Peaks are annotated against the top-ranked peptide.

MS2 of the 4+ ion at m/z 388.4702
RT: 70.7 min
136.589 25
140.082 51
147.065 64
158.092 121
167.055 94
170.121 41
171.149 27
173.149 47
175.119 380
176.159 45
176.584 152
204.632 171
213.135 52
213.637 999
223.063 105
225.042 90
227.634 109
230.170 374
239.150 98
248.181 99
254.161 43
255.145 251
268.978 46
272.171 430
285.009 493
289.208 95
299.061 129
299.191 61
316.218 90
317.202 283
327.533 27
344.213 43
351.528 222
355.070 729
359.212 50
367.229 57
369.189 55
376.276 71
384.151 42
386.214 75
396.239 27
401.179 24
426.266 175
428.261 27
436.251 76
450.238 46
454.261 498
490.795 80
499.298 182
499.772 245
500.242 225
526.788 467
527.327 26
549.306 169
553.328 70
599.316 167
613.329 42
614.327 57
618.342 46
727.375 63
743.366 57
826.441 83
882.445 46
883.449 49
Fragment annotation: y1 (175.119), y2 (272.171), y2^2+ (136.589), y3 (386.214), y4 (499.298), y5 (614.327), y6 (743.366), y7^2+ (450.238), y8^2+ (499.772), y9^2+ (549.306), b1 (317.202), b2 (454.261), b2^2+ (227.634), b3 (553.328), b7^2+ (526.788), b7^3+ (351.528), y1-NH3 (158.092), y2-H2O (254.161), y2-NH3 (255.145), y3-NH3 (369.189), y7-NH3 (882.445), b2-H2O (436.251), b5-NH3^2+ (396.239), a1 (289.208), a2 (426.266), internal RED (401.179), internal VRED (500.242), intact tag (230.170), y7-NH3 M+1 (883.449)
Rank 1: [+229.1629]-SHVVREDLNPR
Confidence: 99%
Alternative assignments: nothing close
Formula: C63[13C]4H112N21[15N]O20; Theoretical neutral mass: 1549.8528 Da; Share of listed intensity explained: 52%; Source protein: Extended synaptotagmin-1 (ESYT1, Q9BSJ8); Protein positions: 689-699; Observed mass: 1549.852 Da

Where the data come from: The material is from Homo sapiens. Recorded for this sample: material: lung tissue; clinical group: never-smoker lung adenocarcinoma without EGFR or ALK alteration; extract: tryptic peptides, high-pH reversed-phase fraction, global proteome; fraction: 2. The protease used was trypsin. The measurements used Q Exactive as the mass spectrometer and HCD for fragmentation.